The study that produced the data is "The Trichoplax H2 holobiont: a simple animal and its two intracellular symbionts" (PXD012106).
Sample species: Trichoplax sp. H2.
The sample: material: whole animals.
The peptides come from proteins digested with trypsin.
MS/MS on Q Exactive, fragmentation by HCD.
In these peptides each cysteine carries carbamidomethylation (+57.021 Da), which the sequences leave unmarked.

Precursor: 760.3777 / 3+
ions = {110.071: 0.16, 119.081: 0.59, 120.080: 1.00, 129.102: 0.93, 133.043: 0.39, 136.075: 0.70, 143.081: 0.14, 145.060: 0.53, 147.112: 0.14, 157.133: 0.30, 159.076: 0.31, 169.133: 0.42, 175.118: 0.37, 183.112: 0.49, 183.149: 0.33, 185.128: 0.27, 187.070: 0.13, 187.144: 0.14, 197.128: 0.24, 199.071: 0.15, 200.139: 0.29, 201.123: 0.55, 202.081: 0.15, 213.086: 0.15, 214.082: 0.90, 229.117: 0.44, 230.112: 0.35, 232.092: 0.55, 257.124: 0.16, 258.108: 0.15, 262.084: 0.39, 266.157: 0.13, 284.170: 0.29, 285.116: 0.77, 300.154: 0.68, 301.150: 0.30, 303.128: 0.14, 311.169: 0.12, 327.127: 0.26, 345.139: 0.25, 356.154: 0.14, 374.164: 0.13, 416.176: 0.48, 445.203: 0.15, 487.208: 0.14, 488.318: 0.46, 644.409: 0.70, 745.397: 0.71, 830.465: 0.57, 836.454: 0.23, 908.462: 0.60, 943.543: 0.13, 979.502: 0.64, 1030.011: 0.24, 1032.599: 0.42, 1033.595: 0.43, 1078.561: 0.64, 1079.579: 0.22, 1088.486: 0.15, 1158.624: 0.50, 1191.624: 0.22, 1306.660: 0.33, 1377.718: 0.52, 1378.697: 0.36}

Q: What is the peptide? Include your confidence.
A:
#1 SGSAADTQAIADIVAYSLNFHK 90%

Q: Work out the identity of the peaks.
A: 147.11 -> y1, 284.17 -> y2, 745.40 -> y6, 908.46 -> y7, 979.50 -> y8, 1078.56 -> y9, 1306.66 -> y11, 1377.72 -> y12, 145.06 -> b2, 232.09 -> b3, 303.13 -> b4, 374.16 -> b5, 1088.49 -> b12, 129.10 -> y1-H2O, 836.45 -> y15-H2O²⁺, 214.08 -> b3-H2O, 285.12 -> b4-H2O, 356.15 -> b5-H2O, 230.11 -> internal-SAA, 258.11 -> internal-AAD, 300.15 -> internal-IAD, 301.15 -> internal-TQA, 327.13 -> internal-DTQ-H2O, 345.14 -> internal-DTQ, 416.18 -> internal-ADTQ, 110.07 -> H immonium, 120.08 -> F immonium, 136.08 -> Y immonium